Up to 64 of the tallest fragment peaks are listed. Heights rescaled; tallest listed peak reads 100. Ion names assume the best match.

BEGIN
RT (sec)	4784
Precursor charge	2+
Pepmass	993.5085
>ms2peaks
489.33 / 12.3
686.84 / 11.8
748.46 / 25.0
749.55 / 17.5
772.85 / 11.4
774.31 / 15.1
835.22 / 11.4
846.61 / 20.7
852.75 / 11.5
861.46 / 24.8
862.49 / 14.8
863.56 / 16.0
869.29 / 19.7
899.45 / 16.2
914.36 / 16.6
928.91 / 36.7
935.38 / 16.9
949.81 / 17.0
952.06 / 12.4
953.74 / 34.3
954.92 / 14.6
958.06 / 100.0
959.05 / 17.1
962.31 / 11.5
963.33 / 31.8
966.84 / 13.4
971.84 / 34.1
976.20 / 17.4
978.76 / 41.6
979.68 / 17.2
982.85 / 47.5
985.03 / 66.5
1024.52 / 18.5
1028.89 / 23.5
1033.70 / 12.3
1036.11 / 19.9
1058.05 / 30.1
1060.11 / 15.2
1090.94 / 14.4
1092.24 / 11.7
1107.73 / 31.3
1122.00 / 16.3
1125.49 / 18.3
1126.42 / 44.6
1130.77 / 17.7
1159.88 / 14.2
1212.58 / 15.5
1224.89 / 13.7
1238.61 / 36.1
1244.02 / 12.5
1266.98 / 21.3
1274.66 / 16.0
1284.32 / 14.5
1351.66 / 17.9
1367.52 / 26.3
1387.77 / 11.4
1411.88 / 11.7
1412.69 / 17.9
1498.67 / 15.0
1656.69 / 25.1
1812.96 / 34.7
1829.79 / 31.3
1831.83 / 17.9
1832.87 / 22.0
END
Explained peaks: y7 774.31; y9 +GM 962.31; y10 +Y 1125.49; y11 +I 1238.61; b3 +[TMT6plex]-TTG 489.33; b6 +MGA 748.46; b7 +I 861.46; b8 +Y 1024.52; b10 +GM 1212.58; b12 +AQ 1411.88; b7+i 862.49
ID: [TMT6plex]-TTGMGAIYGMAQATIDR (prob. 90%)
Mods: a TMT 6/10/11-plex tag on the N-terminus | Elemental formula: C81[13C]4H141N22[15N]O27S2 | Monoisotopic mass: 1984.9913 Da | Precursor mass error: +5.6 ppm | Share of listed intensity explained: 14% | Bond coverage: 6 of 16 | Source protein: Sphingosine-1-phosphate lyase 1 (Sgpl1, Q8R0X7) | Organism: Mus musculus

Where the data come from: Sample species: Mus musculus. Proteins were cut into peptides with trypsin. Instrument and fragmentation method: LTQ Orbitrap Velos, CID. Fragment m/z values are accurate only to about 0.5.